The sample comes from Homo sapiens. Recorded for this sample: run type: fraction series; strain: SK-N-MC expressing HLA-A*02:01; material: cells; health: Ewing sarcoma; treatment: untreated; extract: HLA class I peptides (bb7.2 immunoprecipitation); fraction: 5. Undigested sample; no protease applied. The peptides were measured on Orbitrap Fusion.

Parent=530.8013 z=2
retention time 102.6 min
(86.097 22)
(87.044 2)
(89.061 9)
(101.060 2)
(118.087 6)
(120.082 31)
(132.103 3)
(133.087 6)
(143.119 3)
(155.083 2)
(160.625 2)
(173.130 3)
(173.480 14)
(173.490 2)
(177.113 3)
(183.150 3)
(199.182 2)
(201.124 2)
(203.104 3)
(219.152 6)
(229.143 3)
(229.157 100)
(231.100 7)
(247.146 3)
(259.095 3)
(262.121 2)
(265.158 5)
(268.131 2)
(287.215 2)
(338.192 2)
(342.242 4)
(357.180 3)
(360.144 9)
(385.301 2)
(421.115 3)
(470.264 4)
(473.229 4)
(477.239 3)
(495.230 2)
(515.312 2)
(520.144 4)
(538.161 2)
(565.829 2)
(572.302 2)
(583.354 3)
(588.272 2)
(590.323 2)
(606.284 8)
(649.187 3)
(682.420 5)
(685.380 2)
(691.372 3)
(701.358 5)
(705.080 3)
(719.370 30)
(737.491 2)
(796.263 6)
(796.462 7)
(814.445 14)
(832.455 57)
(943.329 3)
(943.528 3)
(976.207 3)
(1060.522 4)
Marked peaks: 86.097 Imm-L/I, 120.082 Imm-F, 132.103 y1, 173.130 internal-VT-CO, 201.124 internal-VT, 203.104 internal-TE-CO, 219.152 a2, 229.157 y2, 231.100 internal-TE, 247.146 b2, 259.095 internal-EE, 342.242 y3, 360.144 internal-TEE, 473.229 internal-TEEI, 477.239 b4, 588.272 b5-H2O, 606.284 b5, 691.372 a6, 701.358 b6-H2O, 719.370 b6, 796.462 y7-H2O, 814.445 b7-H2O, 832.455 b7
Hits:
1. FVTEEIIPL [0.99]
Modified residues: none
Formula: C51H81N9O15
Matched intensity: 71%
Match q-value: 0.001
Source protein: Eukaryotic translation initiation factor 3 subunit B (EIF3B, P55884)
Species: Homo sapiens
Observed mass: 1059.588 Da